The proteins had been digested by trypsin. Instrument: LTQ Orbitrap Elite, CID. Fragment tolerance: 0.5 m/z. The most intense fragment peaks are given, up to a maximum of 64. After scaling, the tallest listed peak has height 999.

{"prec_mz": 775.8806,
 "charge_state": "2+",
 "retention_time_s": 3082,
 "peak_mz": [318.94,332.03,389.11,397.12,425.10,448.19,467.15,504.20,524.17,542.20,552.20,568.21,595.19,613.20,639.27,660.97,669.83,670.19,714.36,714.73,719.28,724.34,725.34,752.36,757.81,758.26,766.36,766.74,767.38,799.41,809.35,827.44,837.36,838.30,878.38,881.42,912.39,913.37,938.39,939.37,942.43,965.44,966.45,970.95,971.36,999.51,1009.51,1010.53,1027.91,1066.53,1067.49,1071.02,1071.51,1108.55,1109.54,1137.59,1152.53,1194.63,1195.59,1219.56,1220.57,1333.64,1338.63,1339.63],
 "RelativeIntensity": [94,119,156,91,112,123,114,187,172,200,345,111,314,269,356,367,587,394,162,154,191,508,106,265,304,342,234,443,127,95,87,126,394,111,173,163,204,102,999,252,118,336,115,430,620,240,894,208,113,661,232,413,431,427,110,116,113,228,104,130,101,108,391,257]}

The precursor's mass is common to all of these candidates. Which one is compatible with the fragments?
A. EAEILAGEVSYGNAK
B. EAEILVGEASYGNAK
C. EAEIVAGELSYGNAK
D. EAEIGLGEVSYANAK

C fits best. Tally of matched b and y ions: 9 for A, 9 for B, 17 for C and 10 for D.

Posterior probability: 0.90
Fragment ions: {"y3": 332.03, "y4": 389.11, "b4-18": 425.10, "b5-18": 524.17, "b5": 542.20, "y5": 552.20, "b6-18": 595.19, "b6": 613.20, "y6": 639.27, "b7": 670.19, "y7": 752.36, "p-18(2+)": 766.74, "b8": 799.41, "y8": 881.42, "b9": 912.39, "b9 isotope": 913.37, "y9": 938.39, "y9 isotope": 939.37, "b10": 999.51, "y10": 1009.51, "y10 isotope": 1010.53, "y11": 1108.55, "y11 isotope": 1109.54, "b12": 1219.56, "b12 isotope": 1220.57, "b13 or y13-17": 1333.64}